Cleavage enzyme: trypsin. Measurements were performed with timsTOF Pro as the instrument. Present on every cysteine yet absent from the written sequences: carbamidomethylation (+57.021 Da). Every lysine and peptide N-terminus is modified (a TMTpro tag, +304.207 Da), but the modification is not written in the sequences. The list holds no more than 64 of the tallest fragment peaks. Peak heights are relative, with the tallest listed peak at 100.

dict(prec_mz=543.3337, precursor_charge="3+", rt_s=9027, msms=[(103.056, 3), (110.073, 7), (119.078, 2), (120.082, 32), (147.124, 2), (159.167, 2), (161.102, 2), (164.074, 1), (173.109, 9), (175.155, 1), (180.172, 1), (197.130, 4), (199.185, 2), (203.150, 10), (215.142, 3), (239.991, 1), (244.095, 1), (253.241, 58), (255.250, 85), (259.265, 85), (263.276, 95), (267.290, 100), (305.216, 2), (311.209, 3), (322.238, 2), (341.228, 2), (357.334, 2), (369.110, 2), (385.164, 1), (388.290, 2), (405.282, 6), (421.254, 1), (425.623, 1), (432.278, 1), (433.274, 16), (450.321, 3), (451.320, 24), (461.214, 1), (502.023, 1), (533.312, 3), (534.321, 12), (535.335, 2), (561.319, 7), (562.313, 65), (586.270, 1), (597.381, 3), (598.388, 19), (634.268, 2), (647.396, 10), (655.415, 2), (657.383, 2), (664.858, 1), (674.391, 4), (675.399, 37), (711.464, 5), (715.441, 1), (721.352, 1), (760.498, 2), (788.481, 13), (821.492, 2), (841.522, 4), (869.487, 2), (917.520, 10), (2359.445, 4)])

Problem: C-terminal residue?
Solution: Lysine (K).

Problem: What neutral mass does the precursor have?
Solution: 1626.979 Da, which is the difference m/z − 1.00728 multiplied by 3.

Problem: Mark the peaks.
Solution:
| m/z | ion |
|---|---|
| 451.320 | y1 |
| 598.388 | y2 |
| 711.464 | y3 |
| 433.274 | b1 |
| 562.313 | b2 |
| 675.399 | b3 |
| 788.481 | b4 |
| 917.520 | b5 |
| 657.383 | b3-H2O |
| 405.282 | a1 |
| 534.321 | a2 |
| 647.396 | a3 |
| 120.082 | immonium F |
| 305.216 | cleaved tag |

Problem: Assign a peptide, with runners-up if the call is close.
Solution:
1. QELLELFK, probability 99%